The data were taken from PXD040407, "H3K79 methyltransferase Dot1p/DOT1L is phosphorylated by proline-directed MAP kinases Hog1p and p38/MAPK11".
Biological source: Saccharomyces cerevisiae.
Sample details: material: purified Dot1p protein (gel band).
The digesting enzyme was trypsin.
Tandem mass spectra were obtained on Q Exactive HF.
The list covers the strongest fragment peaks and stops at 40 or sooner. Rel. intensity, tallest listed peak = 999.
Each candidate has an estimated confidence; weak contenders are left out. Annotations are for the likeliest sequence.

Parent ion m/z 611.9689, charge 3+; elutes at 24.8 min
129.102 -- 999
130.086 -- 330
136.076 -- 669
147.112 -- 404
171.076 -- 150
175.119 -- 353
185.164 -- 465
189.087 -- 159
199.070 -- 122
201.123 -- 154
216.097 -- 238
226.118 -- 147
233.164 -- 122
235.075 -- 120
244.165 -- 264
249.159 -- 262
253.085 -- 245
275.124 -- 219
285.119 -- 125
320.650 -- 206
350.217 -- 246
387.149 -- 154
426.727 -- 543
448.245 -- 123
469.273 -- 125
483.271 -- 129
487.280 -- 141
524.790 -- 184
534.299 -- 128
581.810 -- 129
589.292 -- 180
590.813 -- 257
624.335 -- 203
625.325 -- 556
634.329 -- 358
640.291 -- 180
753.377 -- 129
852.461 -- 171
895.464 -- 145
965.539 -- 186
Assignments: 253.09: y(2), 350.22: b(3), 487.28: b(4), 624.34: b(5), 426.73: b(7)^2+, 965.54: b(8), 483.27: b(8)^2+, 590.81: b(10)^2+, 634.33: b(11)^2+, 189.09: y(2)-64, 235.08: y(2)-18, 524.79: b(9)-18^2+, 581.81: b(10)-18^2+, 625.33: b(11)-18^2+, 185.16: a(2), 201.12: int. VT, 216.10: int. TN, 275.12: int. HH
Suggested sequence: VIHHHLDITNSVTNM[Oxidation]S [secure, 99%]
PTMs: oxidation on M15
Chemical formula: C77H124N24O26S
Calculated mass: 1832.8839 Da
Mass error: +0.5 ppm
Share of listed intensity explained: 45%
Bonds covered: 8 of 15
Species: Saccharomyces cerevisiae
Measured neutral mass: 1832.885 Da